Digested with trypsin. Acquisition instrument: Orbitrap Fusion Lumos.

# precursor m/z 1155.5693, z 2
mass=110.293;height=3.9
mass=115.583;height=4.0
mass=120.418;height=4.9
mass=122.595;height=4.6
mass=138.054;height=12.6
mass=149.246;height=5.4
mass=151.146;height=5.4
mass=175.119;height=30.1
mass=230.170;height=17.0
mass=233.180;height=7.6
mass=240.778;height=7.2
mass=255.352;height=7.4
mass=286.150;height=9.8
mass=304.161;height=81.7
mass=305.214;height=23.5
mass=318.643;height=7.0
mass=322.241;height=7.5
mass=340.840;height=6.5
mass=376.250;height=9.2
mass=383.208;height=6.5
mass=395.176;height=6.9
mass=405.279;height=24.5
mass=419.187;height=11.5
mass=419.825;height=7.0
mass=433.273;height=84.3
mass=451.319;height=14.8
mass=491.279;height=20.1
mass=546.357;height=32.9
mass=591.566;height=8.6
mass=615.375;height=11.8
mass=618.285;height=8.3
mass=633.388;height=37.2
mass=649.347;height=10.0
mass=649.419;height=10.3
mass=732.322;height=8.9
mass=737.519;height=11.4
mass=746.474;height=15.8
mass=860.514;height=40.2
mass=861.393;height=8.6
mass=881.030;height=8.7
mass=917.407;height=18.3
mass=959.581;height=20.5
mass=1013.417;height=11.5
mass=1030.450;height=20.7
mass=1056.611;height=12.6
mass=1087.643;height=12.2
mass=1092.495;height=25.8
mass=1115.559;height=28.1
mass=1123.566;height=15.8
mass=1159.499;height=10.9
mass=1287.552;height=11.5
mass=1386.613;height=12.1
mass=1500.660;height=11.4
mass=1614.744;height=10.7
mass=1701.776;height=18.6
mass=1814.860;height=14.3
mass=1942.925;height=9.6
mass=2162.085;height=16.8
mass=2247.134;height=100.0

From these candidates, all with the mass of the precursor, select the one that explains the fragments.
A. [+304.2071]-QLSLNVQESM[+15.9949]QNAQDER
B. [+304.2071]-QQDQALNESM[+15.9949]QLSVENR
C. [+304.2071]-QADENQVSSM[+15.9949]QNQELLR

A: [+304.2071]-QLSLNVQESM[+15.9949]QNAQDER.

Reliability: 99%
Explained peaks:
y1 +R: 175.119
y2 +E: 304.161
y3 +D: 419.187
y5 +AQ: 618.285
y6 +N: 732.322
b1 +[+304.2071]-Q: 433.273
b2 +L: 546.357
b3 +S: 633.388
b4 +L: 746.474
b5 +N: 860.514
b6 +V: 959.581
b7 +Q: 1087.643
y2-H2O: 286.150
y9-CH4SO: 1030.450
y10-CH4SO: 1159.499
y11-CH4SO: 1287.552
y13-CH4SO: 1500.660
b3-H2O: 615.375
a1: 405.279
prec-CH4SO^2: 1123.566
intact tag: 305.214